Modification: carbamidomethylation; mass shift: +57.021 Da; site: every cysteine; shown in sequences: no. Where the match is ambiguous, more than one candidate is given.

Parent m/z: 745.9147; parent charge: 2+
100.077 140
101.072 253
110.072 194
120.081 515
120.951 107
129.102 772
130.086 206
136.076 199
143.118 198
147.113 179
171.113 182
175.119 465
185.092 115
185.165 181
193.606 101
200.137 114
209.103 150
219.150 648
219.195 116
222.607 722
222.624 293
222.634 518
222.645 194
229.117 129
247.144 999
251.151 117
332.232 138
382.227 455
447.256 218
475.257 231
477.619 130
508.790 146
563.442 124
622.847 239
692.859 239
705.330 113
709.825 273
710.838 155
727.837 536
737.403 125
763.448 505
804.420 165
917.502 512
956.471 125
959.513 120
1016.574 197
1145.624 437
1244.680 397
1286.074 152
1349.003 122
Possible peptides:
1) FVVEVIKNDDGKK 0.99
Chemical formula: C67H111N17O21
Theoretical neutral mass: 1489.8140 Da
Mass error: +0.5 ppm
Share of listed intensity explained: 45%
Source protein: Complement component 1 Q subcomponent-binding protein, mitochondrial (C1QBP, Q07021)
Position in protein: 168-180
Measured neutral mass: 1489.815 Da
Order not fixed by the main ion series: F1-V2, K7-D9, G11-K12
Fragment ions:
120.08,imm. F
129.10,y1-H2O+
130.09,y1-NH3+
147.11,y1+
219.15,a2+
247.14,b2+
332.23,y3+
447.26,y4+
475.26,b4+
508.79,y9++
622.85,y11++
737.40,p-NH3++
804.42,y7+
917.50,y8+
1016.57,y9+
1145.62,y10+
1244.68,y11+

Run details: Taxonomy: Homo sapiens. Conditions of this sample: material: kidney tissue; method: LC-MS/MS, Q Exactive HF. The method of fragmentation was HCD.